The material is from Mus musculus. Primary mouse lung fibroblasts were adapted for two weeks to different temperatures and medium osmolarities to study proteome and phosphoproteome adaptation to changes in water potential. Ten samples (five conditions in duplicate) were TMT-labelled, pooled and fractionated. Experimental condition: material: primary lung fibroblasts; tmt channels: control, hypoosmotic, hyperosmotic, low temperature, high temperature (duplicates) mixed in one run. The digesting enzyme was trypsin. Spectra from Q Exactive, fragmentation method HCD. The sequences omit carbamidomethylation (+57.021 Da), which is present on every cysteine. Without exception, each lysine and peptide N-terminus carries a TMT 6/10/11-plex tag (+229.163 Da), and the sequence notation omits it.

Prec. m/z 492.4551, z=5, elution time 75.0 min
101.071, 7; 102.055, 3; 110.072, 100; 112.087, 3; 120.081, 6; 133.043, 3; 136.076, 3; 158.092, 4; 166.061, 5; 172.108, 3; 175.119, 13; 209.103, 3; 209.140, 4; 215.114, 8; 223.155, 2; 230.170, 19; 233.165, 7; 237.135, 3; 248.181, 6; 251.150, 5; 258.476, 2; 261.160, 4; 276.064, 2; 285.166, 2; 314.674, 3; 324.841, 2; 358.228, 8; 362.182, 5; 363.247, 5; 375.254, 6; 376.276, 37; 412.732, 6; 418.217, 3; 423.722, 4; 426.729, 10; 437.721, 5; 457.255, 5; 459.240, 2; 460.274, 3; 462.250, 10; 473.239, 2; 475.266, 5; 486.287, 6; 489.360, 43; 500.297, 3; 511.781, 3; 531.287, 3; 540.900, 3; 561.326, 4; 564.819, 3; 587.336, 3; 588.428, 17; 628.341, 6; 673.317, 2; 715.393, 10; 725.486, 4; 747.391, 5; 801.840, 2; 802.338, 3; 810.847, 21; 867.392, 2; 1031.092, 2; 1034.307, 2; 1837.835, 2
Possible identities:
1) QQTQHAVEGDCDIHVLK with a sodium ion in place of a proton (+21.982 Da); the site is not settled | 90%
From protein: Alpha-2-HS-glycoprotein (AHSG, P12763)
Labelled peaks:
101.071, 7 "immonium Q"; 102.055, 3 "immonium E"; 110.072, 100 "immonium H"; 112.087, 3 "?"; 120.081, 6 "?"; 133.043, 3 "immonium C(cam)"; 136.076, 3 "?"; 158.092, 4 "?"; 166.061, 5 "?"; 172.108, 3 "?"; 175.119, 13 "?"; 209.103, 3 "int. HA"; 209.140, 4 "int. HV-CO"; 215.114, 8 "?"; 223.155, 2 "int. IH-CO"; 230.170, 19 "cleaved tag"; 233.165, 7 "?"; 237.135, 3 "int. HV"; 248.181, 6 "?"; 251.150, 5 "int. IH"; 258.476, 2 "?"; 261.160, 4 "?"; 276.064, 2 "int. DC"; 285.166, 2 "?"; 314.674, 3 "?"; 324.841, 2 "?"; 358.228, 8 "b1"; 362.182, 5 "?"; 363.247, 5 "y4(2+)"; 375.254, 6 "?"; 376.276, 37 "y1"; 412.732, 6 "?"; 418.217, 3 "b5-NH3(2+)"; 423.722, 4 "?"; 426.729, 10 "b5(2+)"; 437.721, 5 "?"; 457.255, 5 "?"; 459.240, 2 "?"; 460.274, 3 "?"; 462.250, 10 "b6(2+)"; 473.239, 2 "?"; 475.266, 5 "?"; 486.287, 6 "b2"; 489.360, 43 "y2"; 500.297, 3 "?"; 511.781, 3 "b7(2+)"; 531.287, 3 "?"; 540.900, 3 "?"; 561.326, 4 "?"; 564.819, 3 "?"; 587.336, 3 "b3"; 588.428, 17 "y3"; 628.341, 6 "?"; 673.317, 2 "?"; 715.393, 10 "b4"; 725.486, 4 "y4"; 747.391, 5 "?"; 801.840, 2 "b12-H2O(2+)"; 802.338, 3 "b12-NH3(2+)"; 810.847, 21 "b12(2+)"; 867.392, 2 "b13(2+)"; 1031.092, 2 "?"; 1034.307, 2 "?"; 1837.835, 2 "?"